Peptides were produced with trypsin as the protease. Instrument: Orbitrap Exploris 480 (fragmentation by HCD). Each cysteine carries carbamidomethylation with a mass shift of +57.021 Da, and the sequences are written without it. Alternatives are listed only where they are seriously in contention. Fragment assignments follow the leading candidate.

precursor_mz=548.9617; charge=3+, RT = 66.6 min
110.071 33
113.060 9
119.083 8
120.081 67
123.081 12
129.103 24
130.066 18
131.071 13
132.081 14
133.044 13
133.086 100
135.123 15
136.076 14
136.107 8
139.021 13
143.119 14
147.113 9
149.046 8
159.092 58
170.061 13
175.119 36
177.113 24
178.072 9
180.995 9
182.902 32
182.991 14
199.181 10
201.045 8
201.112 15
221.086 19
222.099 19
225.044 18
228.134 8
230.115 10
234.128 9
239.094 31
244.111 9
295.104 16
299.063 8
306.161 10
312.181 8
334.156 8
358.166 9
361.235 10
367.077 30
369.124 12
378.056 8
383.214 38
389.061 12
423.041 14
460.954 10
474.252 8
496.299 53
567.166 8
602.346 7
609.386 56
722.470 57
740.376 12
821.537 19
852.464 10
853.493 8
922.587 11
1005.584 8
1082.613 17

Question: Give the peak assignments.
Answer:
  175.119 y1
  312.181 y2
  383.214 y3
  496.299 y4
  609.386 y5
  722.470 y6
  821.537 y7
  922.587 y8
  1082.613 y9
  334.156 b2
  306.161 a2
  110.071 imm. H
  120.081 imm. F
  133.044 imm. C(cam)
  159.092 imm. W

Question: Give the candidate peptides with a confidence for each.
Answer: {"WFTQCTVLLIAHR": 0.99}

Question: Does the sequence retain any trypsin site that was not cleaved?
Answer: Zero missed sites.

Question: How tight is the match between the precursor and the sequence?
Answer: Calc. m/z 548.9608, error +1.6 ppm.

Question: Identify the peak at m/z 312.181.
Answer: The annotation at m/z 312.181 is y2, which stands for the last 2 residues (HR), charge 1+.